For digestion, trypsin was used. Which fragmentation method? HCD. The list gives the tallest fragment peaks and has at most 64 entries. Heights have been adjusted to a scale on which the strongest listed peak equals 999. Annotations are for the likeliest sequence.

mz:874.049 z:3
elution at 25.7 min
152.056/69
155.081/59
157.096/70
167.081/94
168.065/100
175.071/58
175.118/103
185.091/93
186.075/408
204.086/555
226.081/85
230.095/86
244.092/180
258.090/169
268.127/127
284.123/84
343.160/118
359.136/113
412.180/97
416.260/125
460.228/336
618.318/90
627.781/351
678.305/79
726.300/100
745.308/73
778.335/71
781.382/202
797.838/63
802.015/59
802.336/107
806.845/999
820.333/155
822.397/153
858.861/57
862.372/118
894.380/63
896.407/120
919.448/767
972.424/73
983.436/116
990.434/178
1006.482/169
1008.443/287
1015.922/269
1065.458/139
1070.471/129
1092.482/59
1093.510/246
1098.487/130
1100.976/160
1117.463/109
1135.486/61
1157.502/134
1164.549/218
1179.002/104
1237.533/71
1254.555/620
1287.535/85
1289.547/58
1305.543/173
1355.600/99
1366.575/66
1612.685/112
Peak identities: y1 175.118, y3 416.260, y5 618.318, y6 781.382, y7 896.407, y8 983.436, y9 1070.471, y10 1157.502, y11 1254.555, y11(2+) 627.781, y12 1355.600, y12(2+) 678.305, y14 1612.685, y14(2+) 806.845, b2 175.071, b10 1008.443, b13 1366.575, y11-NH3 1237.533, y14-H2O(2+) 797.838, b3-H2O 244.092, b4-H2O 343.160, b9-H2O 862.372, b10-H2O 990.434, internal PS-CO 157.096, internal PS-H2O 167.081, internal PS 185.091, internal PC[Carbamidomethyl]-CO 230.095, internal PC[Carbamidomethyl] 258.090, internal PC[Carbamidomethyl]T 359.136
Possible peptides:
1. SSSVTTSETQPC[Carbamidomethyl]TPSSSDYSDLQR, probability 0.99
PTMs: carbamidomethylation on C12
Calculated mass: 2619.1242 Da
Backbone bonds with an ion: 12 of 23
Precursor neutral mass: 2619.125 Da
Residues the ladder does not order: S3-Q10, P11-C12, S20-D21, L22-Q23